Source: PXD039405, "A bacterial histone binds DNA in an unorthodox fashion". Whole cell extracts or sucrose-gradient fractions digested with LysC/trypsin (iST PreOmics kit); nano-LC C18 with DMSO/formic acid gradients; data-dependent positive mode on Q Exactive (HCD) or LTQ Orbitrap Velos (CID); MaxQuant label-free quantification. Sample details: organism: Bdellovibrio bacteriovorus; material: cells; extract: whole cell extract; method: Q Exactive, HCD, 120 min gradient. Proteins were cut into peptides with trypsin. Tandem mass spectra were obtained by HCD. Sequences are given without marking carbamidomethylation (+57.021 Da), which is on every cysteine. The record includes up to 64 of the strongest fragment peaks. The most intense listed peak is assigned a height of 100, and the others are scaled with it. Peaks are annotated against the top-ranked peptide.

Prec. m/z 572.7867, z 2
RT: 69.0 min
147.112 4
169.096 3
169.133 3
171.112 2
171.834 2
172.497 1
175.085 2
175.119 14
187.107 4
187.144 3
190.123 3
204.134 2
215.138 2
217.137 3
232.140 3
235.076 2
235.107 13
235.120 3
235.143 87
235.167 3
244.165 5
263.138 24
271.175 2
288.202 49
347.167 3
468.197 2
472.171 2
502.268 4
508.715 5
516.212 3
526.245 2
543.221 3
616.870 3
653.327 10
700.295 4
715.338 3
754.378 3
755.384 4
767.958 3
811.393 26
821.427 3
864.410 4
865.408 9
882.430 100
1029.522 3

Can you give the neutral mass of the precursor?
The m/z less the proton mass (1.00728), all multiplied by 2, is 1143.559 Da.

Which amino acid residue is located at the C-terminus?
Arginine, written R.

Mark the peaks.
175.119 (y1 +R), 288.202 (y2 +L), 653.327 (y5 +SYD), 754.378 (y6 +T), 811.393 (y7 +G), 882.430 (y8 +A), 263.138 (b2 +YV), 271.175 (y2-NH3), 865.408 (y8-NH3), 235.143 (a2), 171.112 (int(VA))

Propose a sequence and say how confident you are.
YVAGTSYDLR
Probability: 0.99